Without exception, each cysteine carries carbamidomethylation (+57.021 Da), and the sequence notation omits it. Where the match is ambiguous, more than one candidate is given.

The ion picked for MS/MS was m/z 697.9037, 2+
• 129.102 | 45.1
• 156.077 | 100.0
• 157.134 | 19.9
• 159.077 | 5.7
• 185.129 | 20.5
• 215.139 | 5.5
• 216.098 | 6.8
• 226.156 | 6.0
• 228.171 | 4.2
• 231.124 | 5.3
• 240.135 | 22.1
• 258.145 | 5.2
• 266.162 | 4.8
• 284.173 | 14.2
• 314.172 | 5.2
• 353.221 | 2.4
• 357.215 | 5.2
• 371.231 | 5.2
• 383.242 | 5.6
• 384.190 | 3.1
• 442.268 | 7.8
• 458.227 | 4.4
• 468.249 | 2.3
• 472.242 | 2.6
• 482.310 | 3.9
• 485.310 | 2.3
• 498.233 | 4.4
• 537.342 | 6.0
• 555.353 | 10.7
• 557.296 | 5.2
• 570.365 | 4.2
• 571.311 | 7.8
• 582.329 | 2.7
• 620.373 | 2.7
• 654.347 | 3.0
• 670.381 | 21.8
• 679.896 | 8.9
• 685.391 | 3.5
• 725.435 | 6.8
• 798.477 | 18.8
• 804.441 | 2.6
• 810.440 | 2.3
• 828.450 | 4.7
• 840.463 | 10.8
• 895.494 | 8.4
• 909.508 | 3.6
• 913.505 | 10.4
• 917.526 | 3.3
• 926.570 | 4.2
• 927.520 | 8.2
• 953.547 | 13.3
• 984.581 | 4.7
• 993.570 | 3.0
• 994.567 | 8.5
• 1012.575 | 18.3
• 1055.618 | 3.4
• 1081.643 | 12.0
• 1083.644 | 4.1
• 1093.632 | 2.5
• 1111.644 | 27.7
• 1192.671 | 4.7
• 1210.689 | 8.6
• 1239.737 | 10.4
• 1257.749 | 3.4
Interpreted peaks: y1 = 156.077 | y2 = 284.173 | y3 = 383.242 | y4 = 482.310 | y6 = 725.435 | y7 = 840.463 | y8 = 953.547 | y9 = 1081.643 | y10 = 1210.689 | b2 = 185.129 | b3 = 314.172 | b4 = 442.268 | b5 = 555.353 | b6 = 670.381 | b7 = 798.477 | b8 = 913.505 | b9 = 1012.575 | b10 = 1111.644 | b11 = 1239.737 | b11++ = 620.373 | y2-H2O = 266.162 | y10-H2O = 1192.671 | b5-H2O = 537.342 | b8-H2O = 895.494 | b9-H2O = 994.567 | b10-H2O = 1093.632 | a2 = 157.134 | a9 = 984.581 | a10 = 1083.644 | internal VK = 228.171 | internal EK-H2O = 240.135 | internal EK = 258.145 | internal LEK-H2O = 353.221 | internal KLD = 357.215 | internal LEK = 371.231 | internal DKDV = 458.227 | internal LDKD = 472.242 | internal KLDK = 485.310
Likeliest peptide: ALEKLDKDVVKH, 0.99
Chemical formula: C62H107N17O19; Calculated monoisotopic mass: 1393.7929 Da; Precursor mass error: -0.0 ppm; Explained intensity: 74%; Cleavages seen: 10 of 11; Protein match: U3 small nucleolar RNA-associated protein 15 homolog (CELE_Y23H5B.5, Q9N477); Protein positions: 469-480

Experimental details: Sample origin: Caenorhabditis elegans. Experimental condition: strain: syp-4::ha(ie29); gfp::cosa-1(meIs8); genotype: HA-tagged SYP-4, GFP-tagged COSA-1; material: meiotic nuclei from germline; time: young adult (48 hours after L1); medium: peptone-enriched nematode growth medium with E. coli OP50; treatment: bait: anti-HA antibody (SYP-4::HA); extract: anti-HA immunoprecipitation, in-gel digestion. The protease here was chymotrypsin.